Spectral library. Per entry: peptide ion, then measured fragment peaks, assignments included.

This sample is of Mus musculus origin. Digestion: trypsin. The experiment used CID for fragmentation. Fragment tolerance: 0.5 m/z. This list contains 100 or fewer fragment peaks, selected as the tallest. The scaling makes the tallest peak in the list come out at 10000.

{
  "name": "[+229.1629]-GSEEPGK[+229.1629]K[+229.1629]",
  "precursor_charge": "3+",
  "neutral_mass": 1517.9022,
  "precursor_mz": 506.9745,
  "peaks": {"230.2": 717,"248.1": 127,"287.1": 113,"367.1": 178,"374.1": 116,"376.2": [500, "y1"],"377.1": [178, "y1 M+1"],"443.5": 488,"444.3": [6709, "y4(2+)"],"445.3": 232,"450.0": 147,"454.4": 381,"460.8": 248,"462.3": 116,"463.2": 123,"464.2": 219,"465.2": 162,"466.3": 922,"470.6": 116,"471.8": 1044,"473.7": 1015,"474.9": 2357,"476.2": 199,"477.2": 134,"480.3": 2467,"481.1": 308,"484.4": 161,"485.9": 1104,"487.1": 543,"488.9": 351,"489.9": 159,"490.8": 235,"491.7": 102,"492.4": 388,"493.6": 195,"494.4": 108,"495.1": 211,"497.6": 1102,"499.6": 454,"500.9": [2020, "precursor-18(3+)"],"501.8": 185,"502.9": [581, "b3"],"558.3": 124,"572.2": [667, "b7(2+)"],"573.4": 370,"581.3": 662,"604.1": 343,"604.9": 131,"608.0": 143,"616.8": [367, "y7(2+)"],"622.8": 141,"623.5": 110,"632.1": [2311, "b4"],"633.2": [328, "b4 M+1"],"636.3": 140,"645.3": 1859,"646.7": 143,"672.3": 729,"673.7": 915,"681.1": 6807,"682.4": 10000,"695.1": 135,"696.0": 194,"730.0": 171,"732.1": 101,"733.1": 139,"887.2": 119}
}
Reliability: 0.95